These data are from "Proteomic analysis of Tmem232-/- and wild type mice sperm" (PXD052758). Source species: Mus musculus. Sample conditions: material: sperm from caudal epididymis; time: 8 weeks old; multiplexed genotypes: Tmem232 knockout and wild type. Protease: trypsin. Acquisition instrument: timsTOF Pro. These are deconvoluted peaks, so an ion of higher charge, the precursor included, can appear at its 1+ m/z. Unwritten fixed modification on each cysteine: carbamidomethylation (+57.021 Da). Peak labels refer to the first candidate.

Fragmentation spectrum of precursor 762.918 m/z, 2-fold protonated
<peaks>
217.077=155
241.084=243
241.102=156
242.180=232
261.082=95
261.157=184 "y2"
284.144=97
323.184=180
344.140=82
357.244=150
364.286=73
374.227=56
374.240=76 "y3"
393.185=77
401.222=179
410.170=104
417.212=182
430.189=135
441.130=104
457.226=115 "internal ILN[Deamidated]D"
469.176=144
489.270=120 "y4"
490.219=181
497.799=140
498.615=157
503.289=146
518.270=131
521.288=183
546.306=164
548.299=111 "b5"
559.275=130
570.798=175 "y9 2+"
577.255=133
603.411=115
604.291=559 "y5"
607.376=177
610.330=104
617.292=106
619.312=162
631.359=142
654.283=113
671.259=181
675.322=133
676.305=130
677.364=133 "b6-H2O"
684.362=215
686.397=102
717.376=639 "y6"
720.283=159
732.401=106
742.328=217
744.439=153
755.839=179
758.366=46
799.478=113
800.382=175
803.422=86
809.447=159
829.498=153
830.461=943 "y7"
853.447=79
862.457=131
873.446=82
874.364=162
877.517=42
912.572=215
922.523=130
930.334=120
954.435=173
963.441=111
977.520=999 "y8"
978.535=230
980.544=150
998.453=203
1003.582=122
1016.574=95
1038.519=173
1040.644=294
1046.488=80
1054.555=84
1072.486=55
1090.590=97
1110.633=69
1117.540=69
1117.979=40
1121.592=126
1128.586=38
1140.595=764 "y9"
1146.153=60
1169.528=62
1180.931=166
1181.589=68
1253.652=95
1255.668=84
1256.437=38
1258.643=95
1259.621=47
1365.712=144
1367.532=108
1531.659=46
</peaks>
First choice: ASLLYFILN[Deamidated]DLNK
Posterior probability: 98%
Other possibilities: -
Modified residues: deamidation on N9 | Elemental formula: C72H113N15O21 | Theoretical neutral mass: 1523.8235 Da | Bonds covered: 8 of 12 | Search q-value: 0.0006 | From protein: Dynein axonemal heavy chain 17 (Dnah17, Q69Z23) | Position in protein: 3642-3654 | Protein's organism: Mus musculus